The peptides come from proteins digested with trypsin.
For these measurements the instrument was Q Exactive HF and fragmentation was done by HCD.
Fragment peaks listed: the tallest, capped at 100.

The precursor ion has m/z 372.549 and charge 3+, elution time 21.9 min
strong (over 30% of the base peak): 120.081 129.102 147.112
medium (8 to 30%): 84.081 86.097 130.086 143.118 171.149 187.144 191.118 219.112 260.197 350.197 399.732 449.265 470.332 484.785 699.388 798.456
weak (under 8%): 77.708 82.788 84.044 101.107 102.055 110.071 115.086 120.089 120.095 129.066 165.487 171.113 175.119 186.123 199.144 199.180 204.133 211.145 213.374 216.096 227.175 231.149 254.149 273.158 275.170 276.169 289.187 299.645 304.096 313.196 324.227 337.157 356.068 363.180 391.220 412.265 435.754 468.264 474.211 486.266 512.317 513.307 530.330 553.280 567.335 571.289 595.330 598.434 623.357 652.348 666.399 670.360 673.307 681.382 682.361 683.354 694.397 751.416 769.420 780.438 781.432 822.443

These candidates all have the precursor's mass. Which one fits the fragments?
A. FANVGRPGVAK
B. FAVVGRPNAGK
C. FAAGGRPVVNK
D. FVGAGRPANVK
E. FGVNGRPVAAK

Choice B (FAVVGRPNAGK). b and y ions matched in the spectrum: 4 for A, 11 for B, 4 for C, 2 for D and 3 for E.

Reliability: 0.99
Annotated peaks:
84.081  imm K-NH3
101.107  imm K
120.081  imm F
129.066  int AG
129.102  y1-H2O
130.086  y1-NH3
143.118  int AV-CO
147.112  y1
171.113  int AV
171.149  int VV-CO
186.123  y2-H2O
191.118  a2
199.144  int VV
204.133  y2
219.112  b2
275.170  y3
313.196  int VGR
350.197  y7++
391.220  y8-NH3++
399.732  y8++
412.265  int VVGR
449.265  y9++
484.785  y10++
486.266  y5
682.361  y7-NH3
699.388  y7
781.432  y8-NH3
798.456  y8